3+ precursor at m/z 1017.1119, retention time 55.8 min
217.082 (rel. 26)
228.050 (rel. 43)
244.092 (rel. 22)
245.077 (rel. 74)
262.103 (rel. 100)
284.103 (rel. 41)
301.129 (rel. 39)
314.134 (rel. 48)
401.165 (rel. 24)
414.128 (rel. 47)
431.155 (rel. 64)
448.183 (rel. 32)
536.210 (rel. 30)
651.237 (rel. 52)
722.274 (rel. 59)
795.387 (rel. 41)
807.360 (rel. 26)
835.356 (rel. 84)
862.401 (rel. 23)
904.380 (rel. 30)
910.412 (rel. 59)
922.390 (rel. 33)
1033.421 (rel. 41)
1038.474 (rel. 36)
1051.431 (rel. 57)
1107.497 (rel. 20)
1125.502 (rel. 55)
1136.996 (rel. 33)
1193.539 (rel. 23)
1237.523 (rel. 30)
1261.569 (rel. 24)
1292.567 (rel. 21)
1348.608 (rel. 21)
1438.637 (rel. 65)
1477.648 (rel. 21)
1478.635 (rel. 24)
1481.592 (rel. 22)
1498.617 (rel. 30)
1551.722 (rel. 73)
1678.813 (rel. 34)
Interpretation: YKDSTSLDQSPTDIPGHEDDALSEWNE
Match confidence: 0.90
Modifications: none
Formula: C129H189N33O53
Calculated mass: 3048.3108 Da
Error: +1.0 ppm
Bond coverage: 10 of 26
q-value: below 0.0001
Assigned peaks:
m/z 262.103: y2 +NE
m/z 448.183: y3 +W
m/z 1498.617: y13
m/z 795.387: b7
m/z 910.412: b8 +D
m/z 1038.474: b9 +Q
m/z 1125.502: b10 +S
m/z 1438.637: b13 +PTD
m/z 1551.722: b14 +I
m/z 1136.996: b21^2
m/z 1193.539: b22^2 +L
m/z 244.092: y2-H2O
m/z 245.077: y2-NH3
m/z 431.155: y3-NH3
m/z 1481.592: y13-NH3
m/z 1107.497: b10-H2O
m/z 1292.567: b24-H2O^2
m/z 217.082: internal-TD
m/z 301.129: internal-WN
m/z 314.134: internal-PTD
m/z 401.165: internal-SPTD
m/z 536.210: internal-PGHED
m/z 651.237: internal-PGHEDD

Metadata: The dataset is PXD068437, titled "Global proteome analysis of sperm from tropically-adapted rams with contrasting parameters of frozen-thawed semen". Organism of origin: Ovis aries. Label-free shotgun proteomics of sperm from tropically adapted hair rams classified as high or low semen freezability based on the loss of post-thaw motility. Each ram contributed two pooled sperm samples, from odd- and even-numbered collection days, each run in technical duplicate. The aim was to find proteins linked to sperm cryotolerance. Proteins were digested with trypsin. Tandem mass spectra were obtained on Q Exactive Plus.